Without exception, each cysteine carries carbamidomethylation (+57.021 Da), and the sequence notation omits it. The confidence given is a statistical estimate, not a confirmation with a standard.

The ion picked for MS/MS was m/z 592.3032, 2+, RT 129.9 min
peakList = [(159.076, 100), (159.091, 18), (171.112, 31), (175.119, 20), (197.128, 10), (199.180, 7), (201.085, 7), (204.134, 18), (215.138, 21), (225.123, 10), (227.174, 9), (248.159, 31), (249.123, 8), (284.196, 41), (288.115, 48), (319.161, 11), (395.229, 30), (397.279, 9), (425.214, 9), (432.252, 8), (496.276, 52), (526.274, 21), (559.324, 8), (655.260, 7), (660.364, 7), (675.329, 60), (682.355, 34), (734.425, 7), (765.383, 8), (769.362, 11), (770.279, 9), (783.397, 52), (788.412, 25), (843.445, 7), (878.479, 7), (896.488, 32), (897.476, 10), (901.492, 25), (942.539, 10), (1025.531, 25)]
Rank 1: SAELTWTFTK (99%)
Monoisotopic mass: 1182.5921 Da; Error: -0.2 ppm; Intensity explained: 56%; Backbone bonds with an ion: 7 of 9; Taxon: Pseudomonas aeruginosa; Residues the ladder does not order: S1-A2, T9-K10
What each peak is:
ion	m/z
b2	159.076
Imm-W	159.091
internal LT-H2O	197.128
internal AE	201.085
internal LT	215.138
y2	248.159
internal TF	249.123
b3	288.115
y3	395.229
y4	496.276
y5	682.355
y6-H2O	765.383
y6	783.397
y7-H2O	878.479
y7	896.488
y8	1025.531
Likely also present: AVILLGGELDGK, 2+, precursor 592.85. Ions: b2 171.112, y2 204.134, b3 284.196, y3 319.161, b4 397.279, y7 675.329, y8 788.412, y9 901.492

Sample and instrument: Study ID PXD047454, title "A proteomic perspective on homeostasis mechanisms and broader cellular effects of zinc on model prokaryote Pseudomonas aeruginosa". The specimen is from Pseudomonas aeruginosa PAO1. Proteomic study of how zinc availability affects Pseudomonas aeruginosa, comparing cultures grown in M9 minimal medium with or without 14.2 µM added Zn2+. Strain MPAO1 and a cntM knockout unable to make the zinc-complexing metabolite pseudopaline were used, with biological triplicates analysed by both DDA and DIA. The sample: material: cells; medium: M9 minimal medium; time: 16 h (mid-log phase). The enzyme used for digestion was trypsin. Acquisition was done on Q Exactive.